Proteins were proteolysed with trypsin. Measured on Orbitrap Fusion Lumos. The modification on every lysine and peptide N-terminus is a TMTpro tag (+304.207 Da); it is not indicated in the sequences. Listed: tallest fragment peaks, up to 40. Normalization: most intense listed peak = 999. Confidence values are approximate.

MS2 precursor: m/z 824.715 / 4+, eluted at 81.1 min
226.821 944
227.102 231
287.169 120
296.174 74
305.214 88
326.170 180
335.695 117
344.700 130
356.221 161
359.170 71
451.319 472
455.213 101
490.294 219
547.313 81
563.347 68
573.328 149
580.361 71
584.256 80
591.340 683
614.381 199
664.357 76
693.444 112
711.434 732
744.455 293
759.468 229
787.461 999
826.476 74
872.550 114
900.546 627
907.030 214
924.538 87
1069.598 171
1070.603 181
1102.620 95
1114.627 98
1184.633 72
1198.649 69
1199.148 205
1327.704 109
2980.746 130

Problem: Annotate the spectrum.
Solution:
451.319 → y1
614.381 → y2
711.434 → y3
356.221 → y3^2
1069.598 → y6
1184.633 → y7
907.030 → y10^2
1198.649 → y15^2
490.294 → b2
591.340 → b3
787.461 → b5
900.546 → b6
573.328 → b3-H2O
563.347 → a3
759.468 → a5
872.550 → a6
227.102 → internal PE
326.170 → internal PEV
359.170 → internal PFN
455.213 → internal PEVE
584.256 → internal PEVEE
744.455 → internal PKVD
305.214 → cleaved tag
1070.603 → y6 13C

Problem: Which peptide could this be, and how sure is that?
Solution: GQTPVIPEVEEPKVDPFNPYK
How sure: firm

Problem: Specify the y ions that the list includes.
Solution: y1, y2, y3, y6, y7, y10 and y15.

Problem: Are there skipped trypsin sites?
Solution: 1: after K13.

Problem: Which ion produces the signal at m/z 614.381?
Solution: m/z 614.381 is identified as y2, representing the last 2 residues (YK), charge 1+.

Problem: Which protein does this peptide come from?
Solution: Iron-regulated protein frpA (frpA, Q6MNW7), residues 45 to 65.